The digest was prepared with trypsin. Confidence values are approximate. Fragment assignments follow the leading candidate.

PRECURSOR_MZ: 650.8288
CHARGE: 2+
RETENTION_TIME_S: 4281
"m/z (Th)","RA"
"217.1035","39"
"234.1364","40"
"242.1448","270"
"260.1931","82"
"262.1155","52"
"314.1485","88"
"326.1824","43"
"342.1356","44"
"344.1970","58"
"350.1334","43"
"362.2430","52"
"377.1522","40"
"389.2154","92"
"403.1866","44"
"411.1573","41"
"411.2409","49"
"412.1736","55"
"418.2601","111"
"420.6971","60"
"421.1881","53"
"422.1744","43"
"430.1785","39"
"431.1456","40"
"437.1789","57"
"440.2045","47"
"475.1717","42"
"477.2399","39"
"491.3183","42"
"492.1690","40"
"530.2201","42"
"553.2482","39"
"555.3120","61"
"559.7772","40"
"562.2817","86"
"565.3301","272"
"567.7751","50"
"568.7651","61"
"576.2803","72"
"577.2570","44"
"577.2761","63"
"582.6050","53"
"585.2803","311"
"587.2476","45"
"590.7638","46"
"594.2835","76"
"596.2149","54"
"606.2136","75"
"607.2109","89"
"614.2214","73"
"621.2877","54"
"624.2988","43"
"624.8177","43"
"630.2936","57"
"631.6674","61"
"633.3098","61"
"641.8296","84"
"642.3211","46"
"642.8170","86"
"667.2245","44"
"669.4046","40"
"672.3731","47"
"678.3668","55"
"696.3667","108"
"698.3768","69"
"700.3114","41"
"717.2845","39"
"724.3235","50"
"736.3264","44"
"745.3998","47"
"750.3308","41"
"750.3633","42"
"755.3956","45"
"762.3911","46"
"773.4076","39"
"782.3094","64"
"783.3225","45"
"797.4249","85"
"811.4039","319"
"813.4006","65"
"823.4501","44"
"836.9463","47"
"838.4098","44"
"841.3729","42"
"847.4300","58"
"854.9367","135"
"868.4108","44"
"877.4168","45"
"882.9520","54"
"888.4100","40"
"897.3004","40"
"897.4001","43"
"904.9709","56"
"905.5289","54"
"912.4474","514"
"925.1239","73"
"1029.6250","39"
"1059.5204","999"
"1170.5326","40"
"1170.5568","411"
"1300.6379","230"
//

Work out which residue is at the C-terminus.
K (lysine).

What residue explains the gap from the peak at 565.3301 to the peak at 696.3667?
gap=131.0366; residue=methionine (M); residue mass=131.0405

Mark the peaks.
y2 +LK	260.1931
y4 +GT	418.2601
y5 +F	565.3301
y6 +M	696.3667
y7 +D	811.4039
y8 +T	912.4474
y9 +F	1059.5204
y10²⁺ +Q	594.2835
b2 +LQ	242.1448
b3 +F	389.2154
b6 +TDM	736.3264
y6-H2O	678.3668
y10-NH3	1170.5568
y10-H2O²⁺	585.2803
parent-H2O²⁺	641.8296
parent-NH3²⁺	642.3211
int(MFGT)	437.1789

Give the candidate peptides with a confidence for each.
LQFTDMFGTLK - confident

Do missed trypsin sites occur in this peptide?
Missed cleavages: none.

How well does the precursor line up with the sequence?
Calc. m/z 650.8339, error -7.9 ppm.

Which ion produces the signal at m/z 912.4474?
m/z 912.4474, ion y8, the last 8 residues (TDMFGTLK), charge 1+.

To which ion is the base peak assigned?
The ion at m/z 1059.5204 is y9, corresponding to the last 9 residues (FTDMFGTLK), charge 1+.